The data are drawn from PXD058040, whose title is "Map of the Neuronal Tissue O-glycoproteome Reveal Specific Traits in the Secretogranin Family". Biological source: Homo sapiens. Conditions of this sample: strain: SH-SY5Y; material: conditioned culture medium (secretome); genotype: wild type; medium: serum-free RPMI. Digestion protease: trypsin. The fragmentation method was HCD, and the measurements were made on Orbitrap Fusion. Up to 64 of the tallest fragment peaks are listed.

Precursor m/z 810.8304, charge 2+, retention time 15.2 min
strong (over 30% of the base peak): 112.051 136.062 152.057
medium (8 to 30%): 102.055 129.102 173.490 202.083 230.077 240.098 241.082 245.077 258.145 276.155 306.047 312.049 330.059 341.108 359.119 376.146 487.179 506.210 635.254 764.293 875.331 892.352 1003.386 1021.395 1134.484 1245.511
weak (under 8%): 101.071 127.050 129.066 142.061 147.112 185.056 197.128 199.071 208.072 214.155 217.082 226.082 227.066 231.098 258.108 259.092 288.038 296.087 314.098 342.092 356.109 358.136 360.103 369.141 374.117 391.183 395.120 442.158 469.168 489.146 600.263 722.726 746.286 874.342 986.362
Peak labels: 147.11 y1, 276.16 y2, 391.18 y3, 506.21 y4, 635.25 y5, 764.29 y6, 892.35 y7, 1021.40 y8, 1134.48 y9, 230.08 b2, 359.12 b3, 487.18 b4, 600.26 b5, 129.10 y1-18, 258.15 y2-18, 746.29 y6-18, 874.34 y7-18, 875.33 y7-17, 1003.39 y8-18, 1245.51 y10-17, 341.11 b3-18, 469.17 b4-18, 202.08 a2, 342.09 internal EDD-18, 356.11 internal EED-18, 360.10 internal EDD, 374.12 internal EED, 489.15 internal EEDD, 101.07 immonium Q, 102.06 immonium E
Best hit: (cam)-DGEQIEQEEDDEK
P(correct): 0.55
Also possible: D(cam)GEQIEQEEDDEK, 0.10
Same sequence; the site is what is uncertain.